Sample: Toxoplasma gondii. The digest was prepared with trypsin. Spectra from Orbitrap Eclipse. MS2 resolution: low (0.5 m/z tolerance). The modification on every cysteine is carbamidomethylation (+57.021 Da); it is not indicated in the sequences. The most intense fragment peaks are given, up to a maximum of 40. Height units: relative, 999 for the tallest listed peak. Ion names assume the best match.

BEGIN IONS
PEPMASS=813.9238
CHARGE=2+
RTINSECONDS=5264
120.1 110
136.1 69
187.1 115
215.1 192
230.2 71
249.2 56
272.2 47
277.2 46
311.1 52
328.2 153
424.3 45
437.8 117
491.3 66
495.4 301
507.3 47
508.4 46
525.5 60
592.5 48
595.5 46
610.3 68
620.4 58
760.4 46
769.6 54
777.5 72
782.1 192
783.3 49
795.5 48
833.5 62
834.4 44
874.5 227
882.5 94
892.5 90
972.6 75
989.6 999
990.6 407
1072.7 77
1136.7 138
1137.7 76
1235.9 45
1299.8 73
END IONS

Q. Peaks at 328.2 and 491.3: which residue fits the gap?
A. Between the peaks lies a gap of 163.1, matching tyrosine (Y), for which the residue mass is 163.1.

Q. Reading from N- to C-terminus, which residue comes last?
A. R (arginine).

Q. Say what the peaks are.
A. y4 = 595.5, y6 = 795.5, y7 = 892.5, y8 = 989.6, y8 2+ = 495.4, y9 = 1136.7, y10 = 1299.8, b2 = 215.1, b3 = 328.2, b4 = 491.3, y6-H2O = 777.5, y7-H2O = 874.5, y7-H2O 2+ = 437.8, y8-NH3 = 972.6, b5-H2O = 620.4, a2 = 187.1, a5 = 610.3, imm(F) = 120.1, imm(Y) = 136.1, y8 13C = 990.6, y9 13C = 1137.7

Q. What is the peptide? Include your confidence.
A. TLLYM(+15.99)PPSLFLCR (prob. 99%)

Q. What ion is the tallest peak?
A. m/z 989.6: y8, the last 8 residues (PPSLFLCR), charge 1+.

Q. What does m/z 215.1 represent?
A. The signal at m/z 215.1 is annotated b2: the first 2 residues (TL), charge 1+.